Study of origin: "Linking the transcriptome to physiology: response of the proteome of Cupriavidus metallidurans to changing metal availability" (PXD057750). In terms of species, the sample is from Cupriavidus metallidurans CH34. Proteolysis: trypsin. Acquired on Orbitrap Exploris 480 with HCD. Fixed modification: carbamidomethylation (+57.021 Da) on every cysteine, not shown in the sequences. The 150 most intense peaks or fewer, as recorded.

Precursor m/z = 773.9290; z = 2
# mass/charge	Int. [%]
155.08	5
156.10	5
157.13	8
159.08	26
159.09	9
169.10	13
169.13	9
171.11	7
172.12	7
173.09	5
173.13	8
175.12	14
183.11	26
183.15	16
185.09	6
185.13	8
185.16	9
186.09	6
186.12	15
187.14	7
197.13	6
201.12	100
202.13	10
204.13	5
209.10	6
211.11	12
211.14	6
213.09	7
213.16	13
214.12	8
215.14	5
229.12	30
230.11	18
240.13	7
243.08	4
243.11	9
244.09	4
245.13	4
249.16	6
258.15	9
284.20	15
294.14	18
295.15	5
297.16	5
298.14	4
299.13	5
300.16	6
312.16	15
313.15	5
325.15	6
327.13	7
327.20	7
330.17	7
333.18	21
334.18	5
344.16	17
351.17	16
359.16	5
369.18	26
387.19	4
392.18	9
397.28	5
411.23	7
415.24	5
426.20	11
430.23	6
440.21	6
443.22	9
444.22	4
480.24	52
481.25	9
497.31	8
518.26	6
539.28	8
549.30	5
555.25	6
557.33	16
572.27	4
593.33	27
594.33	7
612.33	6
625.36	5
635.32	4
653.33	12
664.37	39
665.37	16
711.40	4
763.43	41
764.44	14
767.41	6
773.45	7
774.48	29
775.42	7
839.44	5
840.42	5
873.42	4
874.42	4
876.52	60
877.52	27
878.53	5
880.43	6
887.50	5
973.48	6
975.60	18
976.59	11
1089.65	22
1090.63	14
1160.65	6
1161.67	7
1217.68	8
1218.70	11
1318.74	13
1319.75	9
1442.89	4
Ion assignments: 157.13 (int. AI-CO) | 159.08 (int. TG) | 171.11 (int. VA) | 185.13 (int. AI) | 185.16 (int. VL-CO) | 186.09 (int. AN) | 186.12 (int. NV-CO) | 201.12 (a2) | 202.13 (a2 iso1) | 211.11 (b2-H2O) | 213.16 (int. VL) | 214.12 (int. NV) | 229.12 (b2) | 230.11 (int. TGA) | 243.11 (int. GAN) | 258.15 (y2-H2O) | 284.20 (int. LVA) | 312.16 (b3-H2O) | 327.20 (int. NVL) | 330.17 (b3) | 333.18 (y3) | 334.18 (y3 iso1) | 344.16 (int. TGAN) | 369.18 (b4-H2O) | 387.19 (b4) | 397.28 (int. LVAI) | 440.21 (b5-H2O) | 480.24 (y4) | 481.25 (y4 iso1) | 555.25 (b6-NH3) | 572.27 (b6) | 593.33 (y5) | 594.33 (y5 iso1) | 653.33 (b7-H2O) | 664.37 (y6) | 665.37 (y6 iso1) | 763.43 (y7) | 764.44 (y7 iso1) | 876.52 (y8) | 877.52 (y8 iso1) | 1217.68 (y12) | 1318.74 (y13) | 1319.75 (y13 iso1)
Candidates:
1. EVTGANVLVAIFGEK [high, 99%]
Theoretical neutral mass: 1545.8403 Da; Error: +2.1 ppm; Explained intensity: 57%; Bonds covered: 10 of 14; Protein match: ATPase and specificity subunit of ClpA-ClpP ATP-dependent serine protease, chaperone activity (clpA, Q1LJB1); Organism: Cupriavidus metallidurans; Residues whose order the peaks leave open: E1-V2, A5-N6, G13-K15